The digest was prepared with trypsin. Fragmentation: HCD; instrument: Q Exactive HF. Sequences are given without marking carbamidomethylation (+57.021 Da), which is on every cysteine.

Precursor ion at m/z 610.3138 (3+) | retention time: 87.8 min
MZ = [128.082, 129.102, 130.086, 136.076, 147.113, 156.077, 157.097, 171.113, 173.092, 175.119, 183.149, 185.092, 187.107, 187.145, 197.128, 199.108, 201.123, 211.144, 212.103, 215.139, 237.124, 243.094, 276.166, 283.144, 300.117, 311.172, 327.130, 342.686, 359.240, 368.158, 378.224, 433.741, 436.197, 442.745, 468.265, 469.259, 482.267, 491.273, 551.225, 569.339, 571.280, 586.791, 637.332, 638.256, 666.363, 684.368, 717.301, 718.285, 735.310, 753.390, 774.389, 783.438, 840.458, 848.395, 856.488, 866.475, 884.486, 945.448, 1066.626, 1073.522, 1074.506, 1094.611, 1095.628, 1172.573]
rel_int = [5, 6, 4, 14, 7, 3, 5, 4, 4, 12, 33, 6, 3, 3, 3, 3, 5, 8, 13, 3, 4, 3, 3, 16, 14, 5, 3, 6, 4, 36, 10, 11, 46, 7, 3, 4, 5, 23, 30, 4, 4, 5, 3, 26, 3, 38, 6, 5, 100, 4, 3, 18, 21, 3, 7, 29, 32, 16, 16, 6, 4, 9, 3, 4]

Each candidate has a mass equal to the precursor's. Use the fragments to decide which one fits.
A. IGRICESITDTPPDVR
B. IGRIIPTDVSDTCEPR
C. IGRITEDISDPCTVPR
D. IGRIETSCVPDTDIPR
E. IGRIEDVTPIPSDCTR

Answer: E

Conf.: confident
Assigned peaks:
mz,ion
735.310,y_6
436.197,y_3
684.368,b_6
368.158,y_6++
183.149,PI-CO internal
884.486,b_8
551.225,y_4
866.475,b_8-H2O
638.256,y_5
491.273,b_9++
783.438,b_7
1066.626,a_10
945.448,y_8
300.117,PSD internal
175.119,y_1
433.741,b_8-H2O++
1094.611,b_10
211.144,PI internal
442.745,b_8++
856.488,a_8
717.301,y_6-H2O
185.092,PS internal
342.686,b_6++
157.097,PS-CO internal
718.285,y_6-NH3
482.267,b_9-H2O++
201.123,VT internal
171.113,b_2
569.339,b_5
848.395,y_7
276.166,y_2
199.108,TP internal
666.363,b_6-H2O